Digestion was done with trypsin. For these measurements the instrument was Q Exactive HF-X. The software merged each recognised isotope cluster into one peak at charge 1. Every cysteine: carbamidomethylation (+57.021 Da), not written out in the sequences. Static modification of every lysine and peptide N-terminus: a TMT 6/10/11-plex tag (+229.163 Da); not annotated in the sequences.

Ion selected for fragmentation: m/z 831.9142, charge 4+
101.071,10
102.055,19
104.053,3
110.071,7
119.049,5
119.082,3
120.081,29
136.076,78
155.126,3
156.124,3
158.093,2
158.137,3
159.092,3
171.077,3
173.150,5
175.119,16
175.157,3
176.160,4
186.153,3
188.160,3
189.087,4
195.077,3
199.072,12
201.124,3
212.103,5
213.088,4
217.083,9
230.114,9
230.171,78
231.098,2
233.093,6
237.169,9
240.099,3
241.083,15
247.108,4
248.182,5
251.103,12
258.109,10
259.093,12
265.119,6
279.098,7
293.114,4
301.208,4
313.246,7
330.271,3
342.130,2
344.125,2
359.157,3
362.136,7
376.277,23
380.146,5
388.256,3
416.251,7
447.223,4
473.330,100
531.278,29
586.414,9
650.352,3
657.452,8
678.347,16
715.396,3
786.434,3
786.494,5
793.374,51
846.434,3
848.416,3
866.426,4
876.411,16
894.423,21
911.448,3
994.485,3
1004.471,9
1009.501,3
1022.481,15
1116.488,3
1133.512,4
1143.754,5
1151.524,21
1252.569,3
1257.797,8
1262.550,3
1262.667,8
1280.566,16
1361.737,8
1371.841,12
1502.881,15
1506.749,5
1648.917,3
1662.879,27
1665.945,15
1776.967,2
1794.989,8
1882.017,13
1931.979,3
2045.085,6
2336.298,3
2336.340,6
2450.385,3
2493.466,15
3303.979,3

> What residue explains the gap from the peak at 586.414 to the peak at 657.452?
Observed difference: 71.038. Matching residue: alanine (A). Residue mass: 71.037.

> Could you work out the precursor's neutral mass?
It is 3323.628 Da, since (m/z − 1.00728) × 4 gives that value.

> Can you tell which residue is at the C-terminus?
K = lysine.

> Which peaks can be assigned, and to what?
101.071: immonium Q | 102.055: immonium E | 104.053: immonium M | 120.081: immonium F | 136.076: immonium Y | 159.092: immonium W | 189.087: int. DT-CO | 199.072: int. DT-H2O | 212.103: int. TQ-H2O | 217.083: int. DT | 230.114: int. TQ | 230.171: cleaved tag | 231.098: int. EE-CO | 233.093: int. YS-H2O | 237.169: y2 2+ | 240.099: int. QE-H2O | 241.083: int. EE-H2O | 251.103: int. YS | 258.109: int. QE | 259.093: int. EE | 265.119: int. EY-CO | 293.114: int. EY | 359.157: int. TQE | 362.136: int. EYS-H2O | 376.277: y1 | 380.146: int. EYS | 388.256: a1 | 416.251: b1 | 473.330: y2 | 531.278: b2 | 586.414: y3 | 650.352: a3 | 657.452: y4 | 678.347: b3 | 715.396: int. NNKE | 786.494: y5 | 793.374: b4 | 866.426: a5 | 876.411: b5-H2O | 894.423: b5 | 994.485: a6 | 1004.471: b6-H2O | 1022.481: b6 | 1133.512: b7-H2O | 1143.754: y6 | 1151.524: b7 | 1252.569: a8 | 1257.797: y7 | 1262.550: b8-H2O | 1280.566: b8 | 1371.841: y8 | 1502.881: y9 | 1648.917: y10-NH3 | 1665.945: y10 | 1776.967: y11-H2O | 1794.989: y11 | 1882.017: y12 | 2045.085: y13

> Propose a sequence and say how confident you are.
WDFDTQEEYSEYMNNKEALPK
How sure: 99%
Alternative assignments: n/a